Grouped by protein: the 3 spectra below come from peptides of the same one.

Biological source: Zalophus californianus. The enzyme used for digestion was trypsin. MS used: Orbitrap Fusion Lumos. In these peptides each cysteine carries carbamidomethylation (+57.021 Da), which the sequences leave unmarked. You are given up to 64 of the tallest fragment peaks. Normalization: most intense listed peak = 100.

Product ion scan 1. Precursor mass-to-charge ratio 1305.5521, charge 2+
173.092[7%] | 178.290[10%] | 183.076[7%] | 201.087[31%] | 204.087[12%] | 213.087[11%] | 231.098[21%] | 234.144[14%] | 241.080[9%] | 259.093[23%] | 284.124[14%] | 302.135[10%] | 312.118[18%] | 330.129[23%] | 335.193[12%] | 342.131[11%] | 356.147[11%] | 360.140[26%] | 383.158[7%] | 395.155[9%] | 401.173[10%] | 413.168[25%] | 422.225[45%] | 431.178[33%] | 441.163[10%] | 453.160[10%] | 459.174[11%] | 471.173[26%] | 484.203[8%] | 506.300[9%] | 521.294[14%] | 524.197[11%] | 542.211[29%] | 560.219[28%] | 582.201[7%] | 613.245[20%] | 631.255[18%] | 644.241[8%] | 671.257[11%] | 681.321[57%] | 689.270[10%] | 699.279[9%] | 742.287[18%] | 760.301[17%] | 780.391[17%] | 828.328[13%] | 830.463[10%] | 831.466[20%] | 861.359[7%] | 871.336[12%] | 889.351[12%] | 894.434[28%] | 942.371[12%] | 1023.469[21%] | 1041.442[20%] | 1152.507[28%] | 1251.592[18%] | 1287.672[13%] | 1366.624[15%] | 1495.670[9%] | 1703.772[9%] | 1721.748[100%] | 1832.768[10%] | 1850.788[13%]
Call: AETEEAEEPEEDVEENVCVSTSK
Certainty: near certain, 99%
Assigned peaks:
173.092[7%] [a2] | 178.290[10%] [?] | 183.076[7%] [b2-H2O] | 201.087[31%] [b2] | 204.087[12%] [?] | 213.087[11%] [internal-ET-H2O] | 231.098[21%] [internal-ET] | 234.144[14%] [y2] | 241.080[9%] [internal-EE-H2O] | 259.093[23%] [internal-EE] | 284.124[14%] [b3-H2O] | 302.135[10%] [b3] | 312.118[18%] [internal-EEA-H2O] | 330.129[23%] [internal-EEA] | 335.193[12%] [y3] | 342.131[11%] [internal-ETE-H2O] | 356.147[11%] [internal-EEP] | 360.140[26%] [internal-ETE] | 383.158[7%] [?] | 395.155[9%] [?] | 401.173[10%] [?] | 413.168[25%] [b4-H2O] | 422.225[45%] [y4] | 431.178[33%] [b4] | 441.163[10%] [?] | 453.160[10%] [?] | 459.174[11%] [internal-EEAE] | 471.173[26%] [internal-PEED] | 484.203[8%] [?] | 506.300[9%] [?] | 521.294[14%] [y5] | 524.197[11%] [?] | 542.211[29%] [b5-H2O] | 560.219[28%] [b5] | 582.201[7%] [?] | 613.245[20%] [b6-H2O] | 631.255[18%] [b6] | 644.241[8%] [?] | 671.257[11%] [?] | 681.321[57%] [y6] | 689.270[10%] [?] | 699.279[9%] [internal-PEEDVE] | 742.287[18%] [b7-H2O] | 760.301[17%] [b7] | 780.391[17%] [y7] | 828.328[13%] [?] | 830.463[10%] [?] | 831.466[20%] [?] | 861.359[7%] [?] | 871.336[12%] [b8-H2O] | 889.351[12%] [b8] | 894.434[28%] [y8] | 942.371[12%] [?] | 1023.469[21%] [y9] | 1041.442[20%] [?] | 1152.507[28%] [y10] | 1251.592[18%] [y11] | 1287.672[13%] [?] | 1366.624[15%] [y12] | 1495.670[9%] [y13] | 1703.772[9%] [?] | 1721.748[100%] [y15] | 1832.768[10%] [y16-H2O] | 1850.788[13%] [y16]

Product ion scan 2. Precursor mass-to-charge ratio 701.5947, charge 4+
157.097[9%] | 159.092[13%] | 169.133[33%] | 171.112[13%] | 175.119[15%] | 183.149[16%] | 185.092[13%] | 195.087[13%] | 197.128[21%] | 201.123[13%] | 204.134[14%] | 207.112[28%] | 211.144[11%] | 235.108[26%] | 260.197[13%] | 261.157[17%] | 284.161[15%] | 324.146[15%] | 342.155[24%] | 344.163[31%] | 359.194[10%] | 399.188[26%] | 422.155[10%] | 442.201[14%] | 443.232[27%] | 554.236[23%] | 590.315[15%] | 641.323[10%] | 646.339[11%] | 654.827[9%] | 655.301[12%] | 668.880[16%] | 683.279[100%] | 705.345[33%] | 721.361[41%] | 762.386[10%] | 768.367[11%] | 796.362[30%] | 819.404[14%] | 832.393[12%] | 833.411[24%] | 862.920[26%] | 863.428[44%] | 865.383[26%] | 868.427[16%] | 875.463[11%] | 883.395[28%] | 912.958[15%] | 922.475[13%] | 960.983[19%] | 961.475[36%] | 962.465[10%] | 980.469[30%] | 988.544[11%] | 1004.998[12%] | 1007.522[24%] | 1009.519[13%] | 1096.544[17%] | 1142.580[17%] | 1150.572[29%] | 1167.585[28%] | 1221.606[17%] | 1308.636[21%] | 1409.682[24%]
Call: HGFPDEISPVSDITSAGLFQDKEEGK
Certainty: near certain, 99%
Assigned peaks:
157.097[9%] [internal-SP-CO] | 159.092[13%] [?] | 169.133[33%] [internal-PV-CO] | 171.112[13%] [internal-GL] | 175.119[15%] [?] | 183.149[16%] [?] | 185.092[13%] [internal-SP] | 195.087[13%] [b2] | 197.128[21%] [internal-PV] | 201.123[13%] [internal-IS] | 204.134[14%] [y2] | 207.112[28%] [?] | 211.144[11%] [?] | 235.108[26%] [?] | 260.197[13%] [?] | 261.157[17%] [?] | 284.161[15%] [internal-SPV] | 324.146[15%] [b3-H2O] | 342.155[24%] [b3] | 344.163[31%] [?] | 359.194[10%] [?] | 399.188[26%] [internal-PVSD] | 422.155[10%] [?] | 442.201[14%] [b8++] | 443.232[27%] [?] | 554.236[23%] [b5] | 590.315[15%] [y5] | 641.323[10%] [?] | 646.339[11%] [?] | 654.827[9%] [y12++] | 655.301[12%] [?] | 668.880[16%] [?] | 683.279[100%] [b6] | 705.345[33%] [y6] | 721.361[41%] [?] | 762.386[10%] [?] | 768.367[11%] [a7] | 796.362[30%] [b7] | 819.404[14%] [y15++] | 832.393[12%] [?] | 833.411[24%] [?] | 862.920[26%] [y16++] | 863.428[44%] [y16++ iso1] | 865.383[26%] [b8-H2O] | 868.427[16%] [?] | 875.463[11%] [?] | 883.395[28%] [b8] | 912.958[15%] [?] | 922.475[13%] [?] | 960.983[19%] [y18++] | 961.475[36%] [?] | 962.465[10%] [y8-H2O] | 980.469[30%] [y8] | 988.544[11%] [?] | 1004.998[12%] [?] | 1007.522[24%] [?] | 1009.519[13%] [?] | 1096.544[17%] [?] | 1142.580[17%] [?] | 1150.572[29%] [y10] | 1167.585[28%] [?] | 1221.606[17%] [y11] | 1308.636[21%] [y12] | 1409.682[24%] [y13]

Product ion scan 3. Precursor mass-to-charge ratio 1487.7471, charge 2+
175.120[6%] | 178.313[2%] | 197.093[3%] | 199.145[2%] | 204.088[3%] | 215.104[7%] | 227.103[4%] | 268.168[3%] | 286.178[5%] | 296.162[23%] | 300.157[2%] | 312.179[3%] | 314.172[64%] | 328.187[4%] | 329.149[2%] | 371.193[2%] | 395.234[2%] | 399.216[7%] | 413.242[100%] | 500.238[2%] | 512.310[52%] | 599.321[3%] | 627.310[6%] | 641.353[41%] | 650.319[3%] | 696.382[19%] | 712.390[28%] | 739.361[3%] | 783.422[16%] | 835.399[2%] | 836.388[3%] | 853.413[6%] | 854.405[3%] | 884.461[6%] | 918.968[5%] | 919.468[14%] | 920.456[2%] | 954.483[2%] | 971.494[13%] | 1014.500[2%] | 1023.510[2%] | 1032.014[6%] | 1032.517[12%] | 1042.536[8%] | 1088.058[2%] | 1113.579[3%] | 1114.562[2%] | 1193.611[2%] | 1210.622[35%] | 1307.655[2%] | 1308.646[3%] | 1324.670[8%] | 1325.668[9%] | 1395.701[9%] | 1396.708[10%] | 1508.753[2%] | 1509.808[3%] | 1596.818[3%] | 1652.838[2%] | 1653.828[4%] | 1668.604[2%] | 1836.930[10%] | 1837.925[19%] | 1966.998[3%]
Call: [Acetyl]-ATVVVEAAEPEPSGSIANPAASTSPSLSHR
Certainty: near certain, 99%
Assigned peaks:
175.120[6%] [y1] | 178.313[2%] [?] | 197.093[3%] [b2-H2O] | 199.145[2%] [internal-VV] | 204.088[3%] [?] | 215.104[7%] [b2] | 227.103[4%] [internal-EP] | 268.168[3%] [?] | 286.178[5%] [a3] | 296.162[23%] [b3-H2O] | 300.157[2%] [internal-VEA] | 312.179[3%] [y2] | 314.172[64%] [b3] | 328.187[4%] [internal-VVE] | 329.149[2%] [internal-PSGS] | 371.193[2%] [internal-VEAA] | 395.234[2%] [b4-H2O] | 399.216[7%] [y3] | 413.242[100%] [b4] | 500.238[2%] [?] | 512.310[52%] [b5] | 599.321[3%] [?] | 627.310[6%] [?] | 641.353[41%] [b6] | 650.319[3%] [?] | 696.382[19%] [y6] | 712.390[28%] [b7] | 739.361[3%] [?] | 783.422[16%] [b8] | 835.399[2%] [?] | 836.388[3%] [?] | 853.413[6%] [?] | 854.405[3%] [?] | 884.461[6%] [y8] | 918.968[5%] [y19++] | 919.468[14%] [?] | 920.456[2%] [?] | 954.483[2%] [?] | 971.494[13%] [y9] | 1014.500[2%] [?] | 1023.510[2%] [y21-NH3++] | 1032.014[6%] [y21++] | 1032.517[12%] [y21++ iso1] | 1042.536[8%] [y10] | 1088.058[2%] [?] | 1113.579[3%] [y11] | 1114.562[2%] [?] | 1193.611[2%] [?] | 1210.622[35%] [y12] | 1307.655[2%] [?] | 1308.646[3%] [?] | 1324.670[8%] [y13] | 1325.668[9%] [y13 iso1] | 1395.701[9%] [y14] | 1396.708[10%] [y14 iso1] | 1508.753[2%] [?] | 1509.808[3%] [?] | 1596.818[3%] [?] | 1652.838[2%] [y17] | 1653.828[4%] [y17 iso1] | 1668.604[2%] [?] | 1836.930[10%] [y19] | 1837.925[19%] [y19 iso1] | 1966.998[3%] [?]

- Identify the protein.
  Microtubule-associated protein 1B isoform X1 (MAP1B, A0A6J2E0P3).